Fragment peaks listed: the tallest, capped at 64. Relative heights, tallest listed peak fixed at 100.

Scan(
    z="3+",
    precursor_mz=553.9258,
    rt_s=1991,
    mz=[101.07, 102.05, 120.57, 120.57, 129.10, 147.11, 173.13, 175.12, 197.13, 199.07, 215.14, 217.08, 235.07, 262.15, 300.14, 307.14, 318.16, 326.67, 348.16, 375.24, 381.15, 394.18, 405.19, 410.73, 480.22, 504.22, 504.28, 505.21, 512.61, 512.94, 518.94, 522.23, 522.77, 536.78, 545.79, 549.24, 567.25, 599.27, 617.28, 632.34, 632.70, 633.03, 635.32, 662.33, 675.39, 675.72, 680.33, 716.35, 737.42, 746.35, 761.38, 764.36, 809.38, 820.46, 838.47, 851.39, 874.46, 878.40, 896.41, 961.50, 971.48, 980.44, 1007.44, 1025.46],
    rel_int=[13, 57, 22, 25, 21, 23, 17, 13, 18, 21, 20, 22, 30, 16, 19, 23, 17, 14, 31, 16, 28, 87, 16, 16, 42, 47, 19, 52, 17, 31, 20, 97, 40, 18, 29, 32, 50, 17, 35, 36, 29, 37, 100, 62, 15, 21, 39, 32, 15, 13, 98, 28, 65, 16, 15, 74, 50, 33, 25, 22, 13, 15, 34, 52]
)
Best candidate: GEH[Carbamidomethyl]VSIESEIQSC[Carbamidomethyl]K
Certainty: 45%
Alternatives: GE[Carbamidomethyl]HVSIESEIQSC[Carbamidomethyl]K [15%]; [Carbamidomethyl]-GEHVSIESEIQSC[Carbamidomethyl]K [5%]
Neutral mass: 1658.756 Da
Marked peaks, taking the likeliest candidate: 147.11 = y1+; 307.14 = y2+; 394.18 = y3+; 522.23 = y4+; 635.32 = y5+; 318.16 = y5++; 764.36 = y6+; 851.39 = y7+; 980.44 = y8+; 381.15 = b3+; 480.22 = b4+; 567.25 = b5+; 680.33 = b6+; 809.38 = b7+; 405.19 = b7++; 896.41 = b8+; 1025.46 = b9+; 129.10 = y1-H2O+; 504.22 = y4-H2O+; 505.21 = y4-NH3+; 746.35 = y6-H2O+; 549.24 = b5-H2O+; 662.33 = b6-H2O+; 878.40 = b8-H2O+; 1007.44 = b9-H2O+; 199.07 = int(ES-H2O); 217.08 = int(ES); 101.07 = Q immonium; 102.05 = E immonium

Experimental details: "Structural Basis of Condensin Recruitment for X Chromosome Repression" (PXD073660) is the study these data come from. Organism of origin: Caenorhabditis elegans. The peptides come from proteins digested with trypsin. The measurements were made on Orbitrap Ascend.